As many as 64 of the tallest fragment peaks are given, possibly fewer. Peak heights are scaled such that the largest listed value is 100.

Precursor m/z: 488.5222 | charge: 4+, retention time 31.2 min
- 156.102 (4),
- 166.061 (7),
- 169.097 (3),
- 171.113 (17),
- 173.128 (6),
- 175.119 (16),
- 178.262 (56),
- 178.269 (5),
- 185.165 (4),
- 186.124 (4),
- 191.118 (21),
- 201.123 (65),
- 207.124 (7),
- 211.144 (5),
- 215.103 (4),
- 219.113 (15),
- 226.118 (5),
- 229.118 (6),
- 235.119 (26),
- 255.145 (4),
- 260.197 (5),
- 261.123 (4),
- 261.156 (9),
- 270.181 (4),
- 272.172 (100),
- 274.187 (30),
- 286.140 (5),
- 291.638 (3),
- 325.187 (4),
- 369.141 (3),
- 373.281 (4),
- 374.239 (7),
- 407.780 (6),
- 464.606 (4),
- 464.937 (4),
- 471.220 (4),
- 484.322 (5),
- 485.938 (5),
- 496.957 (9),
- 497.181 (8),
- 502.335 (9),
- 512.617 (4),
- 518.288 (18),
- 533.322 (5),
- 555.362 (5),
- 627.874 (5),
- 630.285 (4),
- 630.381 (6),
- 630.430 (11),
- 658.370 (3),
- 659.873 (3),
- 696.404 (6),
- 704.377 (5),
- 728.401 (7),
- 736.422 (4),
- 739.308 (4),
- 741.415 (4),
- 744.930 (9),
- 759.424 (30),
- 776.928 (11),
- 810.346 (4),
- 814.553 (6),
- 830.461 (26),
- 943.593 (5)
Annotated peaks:
  261.16 y2
  374.24 y3
  502.34 y4
  630.43 y5
  814.55 y7
  407.78 y7++
  943.59 y8
  659.87 y11++
  728.40 y12++
  485.94 y12+++
  776.93 y13++
  518.29 y13+++
  171.11 b2
  286.14 b3
  484.32 y4-H2O
  627.87 y11-CH4SO++
  696.40 y12-CH4SO++
  744.93 y13-CH4SO++
Match: AVDIPHM(ox)DIEALKKLNK - 99%
Modified residues: oxidation on M7; Formula: C86H147N23O26S; Calculated mass: 1950.0608 Da; Share of listed intensity explained: 21%; Backbone bonds with an ion: 11 of 16; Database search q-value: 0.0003; From protein: Large ribosomal subunit protein uL1 (RPL10A, P62906); Residues: 79-95; Organism: Homo sapiens; Observed mass: 1950.060 Da

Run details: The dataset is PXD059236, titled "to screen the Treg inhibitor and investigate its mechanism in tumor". The analysed material came from Homo sapiens. The study repurposes the cardiac glycoside Lanatoside C (Lac) as an inhibitor of the FOXP3/RUNX1 complex in regulatory T cells. Lac causes proteasomal degradation of RUNX1. To find the E3 ligase responsible, HEK293T cells expressing tagged RUNX1 were treated with MG132 and Lac, and RUNX1 immunoprecipitates (with IgG control) were analysed by IP-MS in three biological replicates. Experimental condition: strain: HEK293T expressing RUNX1-Clu-Myc; genotype: overexpression of RUNX1-Clu-Myc; treatment: MG132 then Lanatoside C; dose: MG132 5 µM; time: MG132 1 h, then Lanatoside C 6 h. Digestion was done with trypsin. Acquisition details: instrument Orbitrap Fusion Lumos, fragmentation HCD.